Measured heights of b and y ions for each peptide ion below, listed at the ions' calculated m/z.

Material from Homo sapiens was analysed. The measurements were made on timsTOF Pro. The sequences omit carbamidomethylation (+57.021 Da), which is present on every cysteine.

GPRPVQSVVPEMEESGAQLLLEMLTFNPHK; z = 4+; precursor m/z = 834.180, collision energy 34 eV
361.70	71	b7++
381.22	60	y3+
460.77	94	b9++
495.27	67	y4+
509.30	70	b10++
635.36	100	b6+
642.34	73	y5+
722.39	48	b7+
811.90	81	b15++
821.46	36	b8+
840.41	25	b16++
920.53	17	b9+
1207.59	85	y21++
1229.63	62	y10+
1277.67	62	b12+

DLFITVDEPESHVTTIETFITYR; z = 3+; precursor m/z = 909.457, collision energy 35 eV
376.19	63	b3+
439.23	40	y3+
489.27	76	b4+
590.32	44	b5+
692.33	100	b12++
792.38	48	b14++
800.43	41	y6+
933.46	13	b8+
961.98	57	y16++
1019.49	94	y17++
1069.03	15	y18++
1119.55	45	y19++
1143.60	19	y9+
1176.09	57	y20++

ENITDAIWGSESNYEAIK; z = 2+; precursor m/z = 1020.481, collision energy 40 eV
244.09	67	b2+
331.23	59	y3+
357.18	100	b3+
458.22	36	b4+
460.28	37	y4+
573.25	56	b5+
623.34	37	y5+
644.29	54	b6+
737.38	13	y6+
757.37	29	b7+
824.41	26	y7+
943.45	15	b8+
953.46	27	y8+
1000.47	45	b9+
1040.49	30	y9+
1087.51	5	b10+
1097.51	79	y10+
1283.59	28	y11+
1396.67	40	y12+